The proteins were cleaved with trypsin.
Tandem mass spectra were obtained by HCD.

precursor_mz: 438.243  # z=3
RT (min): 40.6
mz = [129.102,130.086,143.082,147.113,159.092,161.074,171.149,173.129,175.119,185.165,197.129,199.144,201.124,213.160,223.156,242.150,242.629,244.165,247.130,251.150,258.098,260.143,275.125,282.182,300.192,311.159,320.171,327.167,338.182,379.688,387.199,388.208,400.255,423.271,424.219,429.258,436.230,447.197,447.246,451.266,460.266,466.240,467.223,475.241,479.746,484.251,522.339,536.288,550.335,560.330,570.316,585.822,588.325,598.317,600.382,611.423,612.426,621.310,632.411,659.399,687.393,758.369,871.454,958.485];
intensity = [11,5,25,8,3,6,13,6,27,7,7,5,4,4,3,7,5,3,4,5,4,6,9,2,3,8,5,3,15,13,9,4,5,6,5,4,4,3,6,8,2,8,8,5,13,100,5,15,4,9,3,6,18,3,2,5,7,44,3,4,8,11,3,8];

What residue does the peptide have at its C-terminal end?
Arginine (R)

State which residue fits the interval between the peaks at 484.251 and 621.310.
The peaks are 137.059 apart, matching histidine (H) with residue mass 137.059.

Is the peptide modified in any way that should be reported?
Yes, it carries carbamylation on the N-terminus.

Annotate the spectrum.
y1 +R (175.119), y3 +PD (387.199), y4 +P (484.251), y4^2 (242.629), y5 +H (621.310), y5^2 (311.159), y6 +H (758.369), y6^2 (379.688), y7 +L (871.454), y7^2 (436.230), y8 +S (958.485), y8^2 (479.746), y9^2 +L (536.288), y10^2 +V (585.822), b1 +[+43.0058]-V (143.082), b2 +V (242.150), y4-H2O (466.240), y4-NH3 (467.223), int LS-CO (173.129), int VL-CO (185.165), int LS (201.124), int VL (213.160), int LH-CO (223.156), int HH-CO (247.130), int LH (251.150), int HH (275.125), int VLS-H2O (282.182), int VLS (300.192), int SLH-H2O (320.171), int SLH (338.182), int LHH (388.208), int HPPD (447.197), int LSLH (451.266), int SLHH (475.241)

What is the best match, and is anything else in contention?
{"[+43.0058]-VVLSLHHPPDR": "99%"}

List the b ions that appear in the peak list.
b1 and b2.

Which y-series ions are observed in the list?
y1, y3, y4, y5, y6, y7, y8, y9 and y10.